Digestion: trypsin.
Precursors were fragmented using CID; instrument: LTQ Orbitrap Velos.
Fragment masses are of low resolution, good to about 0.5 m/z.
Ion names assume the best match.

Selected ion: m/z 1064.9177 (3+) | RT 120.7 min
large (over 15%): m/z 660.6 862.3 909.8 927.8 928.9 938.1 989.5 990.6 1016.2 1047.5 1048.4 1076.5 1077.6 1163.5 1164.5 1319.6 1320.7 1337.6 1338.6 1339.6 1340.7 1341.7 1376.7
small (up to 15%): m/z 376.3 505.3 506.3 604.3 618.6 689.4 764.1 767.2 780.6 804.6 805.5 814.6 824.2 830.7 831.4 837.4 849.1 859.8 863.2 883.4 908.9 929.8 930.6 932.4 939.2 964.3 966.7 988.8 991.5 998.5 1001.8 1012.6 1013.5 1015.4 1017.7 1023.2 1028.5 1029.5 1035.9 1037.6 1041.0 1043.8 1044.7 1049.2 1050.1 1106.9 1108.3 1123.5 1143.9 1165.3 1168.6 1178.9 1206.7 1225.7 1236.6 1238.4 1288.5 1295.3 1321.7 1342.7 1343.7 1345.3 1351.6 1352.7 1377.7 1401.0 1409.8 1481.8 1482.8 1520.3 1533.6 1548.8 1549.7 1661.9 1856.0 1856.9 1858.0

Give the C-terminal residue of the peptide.
The residue is lysine (K).

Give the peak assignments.
  376.3 y1
  505.3 y2
  689.4 y4
  932.4 y6
  989.5 y7
  1076.5 y8
  1163.5 y9
  1319.6 y11
  1376.7 y12
  1035.9 y19++
  1178.9 y22++
  837.4 b5
  1123.5 b8
  1337.6 b10
  908.9 b15++
  1320.7 b10-NH3
  1050.1 b19-H2O++
  990.6 y7 isotope
  1077.6 y8 isotope
  1164.5 y9 isotope
  1321.7 b10-NH3 isotope
  1377.7 y12 isotope

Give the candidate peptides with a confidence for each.
[TMT6plex]-EMYALTQGTIPIIGVGGVSSGQDALEK[TMT6plex]
Reliability: 99%
Alternatives: nothing close

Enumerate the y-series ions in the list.
y1, y2, y4, y6, y7, y8, y9, y11, y12, y19 and y22.